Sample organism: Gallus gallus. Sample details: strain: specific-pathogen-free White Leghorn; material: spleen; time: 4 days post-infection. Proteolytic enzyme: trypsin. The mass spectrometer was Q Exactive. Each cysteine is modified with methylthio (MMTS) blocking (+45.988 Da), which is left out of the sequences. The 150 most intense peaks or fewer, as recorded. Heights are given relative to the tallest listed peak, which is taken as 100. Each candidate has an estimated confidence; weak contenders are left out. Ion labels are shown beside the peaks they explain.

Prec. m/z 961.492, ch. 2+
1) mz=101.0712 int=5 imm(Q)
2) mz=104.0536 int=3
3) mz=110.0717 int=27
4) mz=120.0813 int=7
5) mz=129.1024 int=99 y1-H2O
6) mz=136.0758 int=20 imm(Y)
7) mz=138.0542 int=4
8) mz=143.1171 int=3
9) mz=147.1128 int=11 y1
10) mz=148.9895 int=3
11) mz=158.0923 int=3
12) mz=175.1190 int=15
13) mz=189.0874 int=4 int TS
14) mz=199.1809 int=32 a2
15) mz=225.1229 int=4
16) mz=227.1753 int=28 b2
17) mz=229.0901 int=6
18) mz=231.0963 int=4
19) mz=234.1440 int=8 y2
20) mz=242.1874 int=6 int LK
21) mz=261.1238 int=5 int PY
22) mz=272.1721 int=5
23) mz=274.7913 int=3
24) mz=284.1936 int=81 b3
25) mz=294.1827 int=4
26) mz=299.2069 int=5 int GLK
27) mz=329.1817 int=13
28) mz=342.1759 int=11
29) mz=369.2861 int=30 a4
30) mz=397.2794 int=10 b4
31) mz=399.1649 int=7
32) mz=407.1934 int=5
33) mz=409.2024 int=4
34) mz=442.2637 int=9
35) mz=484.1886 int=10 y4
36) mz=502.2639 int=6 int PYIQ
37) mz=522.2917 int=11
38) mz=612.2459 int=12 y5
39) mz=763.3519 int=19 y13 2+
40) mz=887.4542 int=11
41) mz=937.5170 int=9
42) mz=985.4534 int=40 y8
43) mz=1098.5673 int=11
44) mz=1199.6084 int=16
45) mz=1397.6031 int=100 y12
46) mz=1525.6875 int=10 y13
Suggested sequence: IIGLKPEGEPYIQCTSK
Confidence: secure, 99%
Modifications: only the fixed ones | Elemental formula: C85H140N20O26S2 | Calculated monoisotopic mass: 1920.9689 Da | Cleavages seen: 9 of 16 | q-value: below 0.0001 | From protein: Sodium/potassium-transporting ATPase subunit beta-3 (ATP1B3, P33879) | Residues: 179-195 | Species: Gallus gallus